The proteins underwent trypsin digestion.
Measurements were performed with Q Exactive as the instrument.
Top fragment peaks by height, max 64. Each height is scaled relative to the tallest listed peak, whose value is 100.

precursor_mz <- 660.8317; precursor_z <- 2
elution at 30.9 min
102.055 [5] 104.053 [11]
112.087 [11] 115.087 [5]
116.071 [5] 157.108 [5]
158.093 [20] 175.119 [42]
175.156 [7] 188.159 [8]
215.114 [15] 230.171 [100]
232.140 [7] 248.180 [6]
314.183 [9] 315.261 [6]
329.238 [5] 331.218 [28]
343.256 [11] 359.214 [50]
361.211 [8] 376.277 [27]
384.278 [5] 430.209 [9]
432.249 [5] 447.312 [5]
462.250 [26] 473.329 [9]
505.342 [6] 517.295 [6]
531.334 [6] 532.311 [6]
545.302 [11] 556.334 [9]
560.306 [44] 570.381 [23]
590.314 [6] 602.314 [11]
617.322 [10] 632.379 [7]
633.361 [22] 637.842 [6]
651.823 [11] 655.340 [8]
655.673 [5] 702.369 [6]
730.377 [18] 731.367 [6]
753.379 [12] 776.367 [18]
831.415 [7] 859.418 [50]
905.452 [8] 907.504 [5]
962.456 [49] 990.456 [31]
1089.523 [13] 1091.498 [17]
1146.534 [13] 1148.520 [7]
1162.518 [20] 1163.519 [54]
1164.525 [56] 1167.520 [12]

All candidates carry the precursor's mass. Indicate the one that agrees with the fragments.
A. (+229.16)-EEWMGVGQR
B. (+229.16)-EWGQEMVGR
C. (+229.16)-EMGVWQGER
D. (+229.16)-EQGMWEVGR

B, namely (+229.16)-EWGQEMVGR. Number of matched b and y ions: 4 for A, 12 for B, 5 for C and 7 for D.

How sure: near certain, 99%
Fragment annotation:
230.17 → cleaved tag
359.21 → b1
859.42 → b5
962.46 → y8
175.12 → y1
990.46 → b6
331.22 → a1
462.25 → y4
158.09 → y1-NH3
776.37 → y7
730.38 → b4
215.11 → y2-NH3
1146.53 → b8
1089.52 → b7
602.31 → b3
651.82 → parent-H2O++
104.05 → immonium M
112.09 → immonium R-NH3
314.18 → y3-NH3
232.14 → y2
831.42 → a5
517.30 → a2
157.11 → y1-H2O
102.06 → immonium E